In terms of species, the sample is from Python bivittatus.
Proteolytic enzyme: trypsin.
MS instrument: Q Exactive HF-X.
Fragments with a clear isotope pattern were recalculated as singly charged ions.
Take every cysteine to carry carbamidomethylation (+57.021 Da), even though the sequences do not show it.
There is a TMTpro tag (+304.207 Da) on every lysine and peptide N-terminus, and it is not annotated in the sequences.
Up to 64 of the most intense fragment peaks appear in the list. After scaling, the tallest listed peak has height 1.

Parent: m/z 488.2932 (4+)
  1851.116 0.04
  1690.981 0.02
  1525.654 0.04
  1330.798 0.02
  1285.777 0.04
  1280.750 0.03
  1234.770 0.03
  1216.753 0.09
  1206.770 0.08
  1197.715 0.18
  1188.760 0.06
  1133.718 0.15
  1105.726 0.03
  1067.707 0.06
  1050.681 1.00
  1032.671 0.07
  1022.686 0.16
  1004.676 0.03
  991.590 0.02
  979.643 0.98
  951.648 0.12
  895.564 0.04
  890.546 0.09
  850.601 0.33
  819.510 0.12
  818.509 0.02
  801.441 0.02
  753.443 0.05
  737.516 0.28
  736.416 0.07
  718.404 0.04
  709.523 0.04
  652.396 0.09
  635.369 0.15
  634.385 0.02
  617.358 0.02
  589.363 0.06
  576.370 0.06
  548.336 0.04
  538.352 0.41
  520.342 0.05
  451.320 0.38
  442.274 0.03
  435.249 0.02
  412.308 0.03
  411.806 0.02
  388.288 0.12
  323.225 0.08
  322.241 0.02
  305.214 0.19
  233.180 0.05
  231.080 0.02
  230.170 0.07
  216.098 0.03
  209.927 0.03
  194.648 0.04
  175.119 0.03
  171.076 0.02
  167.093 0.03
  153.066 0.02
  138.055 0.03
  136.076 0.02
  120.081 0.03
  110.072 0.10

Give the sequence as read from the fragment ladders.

From precursor m/z 488.2932 and charge 4+, the neutral mass comes to 1949.144 Da.

Series: y; read from: C-terminus; start: water plus a proton (19.018):
y1 451.320: +432.302 = K(+304.21)
y2 538.352: +87.032 = S
y3 652.396: +114.044 = N
y4 753.443: +101.047 = T
What is left from the last y ion to MH+: 1196.71 = residues not identified by this step

Beginning at a proton (1.007), read the b ions from the N-terminus:
b1 737.516: +736.509 = K(+304.21) with the terminal +304.21
b2 850.601: +113.085 = L/I
b3 979.643: +129.042 = E
b4 1050.681: +71.038 = A
b5 1197.715: +147.034 = M(+15.99)

The matching peptide is KLEAM(ox)TNSK; 1949.144 Da is its calculated mass. The steps do not tell L from I, so the letters chosen there are not shown by the ladders.

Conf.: 0.99
Peak annotations: 216.10 [internal TN], 305.21 [intact tag], 451.32 [y1], 520.34 [y2-H2O], 538.35 [y2], 634.39 [y3-H2O], 635.37 [y3-NH3], 652.40 [y3], 709.52 [a1], 736.42 [y4-NH3], 737.52 [b1], 753.44 [y4], 850.60 [b2], 951.65 [a3], 979.64 [b3], 1022.69 [a4], 1032.67 [b4-H2O], 1050.68 [b4], 1133.72 [b5-CH4SO], 1197.72 [b5], 1234.77 [b6-CH4SO], 1280.75 [b6-H2O]